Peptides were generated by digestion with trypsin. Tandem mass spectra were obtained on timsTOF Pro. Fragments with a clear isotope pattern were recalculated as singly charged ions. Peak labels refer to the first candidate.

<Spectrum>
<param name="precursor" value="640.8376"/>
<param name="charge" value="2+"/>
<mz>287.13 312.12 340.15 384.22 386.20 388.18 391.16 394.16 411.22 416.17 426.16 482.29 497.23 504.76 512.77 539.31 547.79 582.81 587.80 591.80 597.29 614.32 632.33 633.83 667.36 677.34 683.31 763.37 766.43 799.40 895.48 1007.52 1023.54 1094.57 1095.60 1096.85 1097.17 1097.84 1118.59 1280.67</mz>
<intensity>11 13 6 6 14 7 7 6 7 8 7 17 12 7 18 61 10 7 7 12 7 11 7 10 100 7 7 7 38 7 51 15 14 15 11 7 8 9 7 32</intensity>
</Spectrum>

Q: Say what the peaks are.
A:
mz,ion
482.29,y4
539.31,y5
667.36,y6
766.43,y7
895.48,y8
1023.54,y9
1094.57,y10
547.79,y10^2+
386.20,b4
614.32,b6
799.40,b8
497.23,b5-H2O
597.29,b6-NH3
632.33,parent-NH3^2+
1280.67,parent

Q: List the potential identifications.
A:
  VSAQQ[Deamidated]VQGVHAR 0.99

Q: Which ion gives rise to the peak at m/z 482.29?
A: The ion y4 accounts for m/z 482.29: the last 4 residues (VHAR), charge 1+.

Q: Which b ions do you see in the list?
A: b4, b6 and b8.

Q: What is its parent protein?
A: Secreted phosphoprotein 24 (SPP2, Q13103), residues 122 to 133.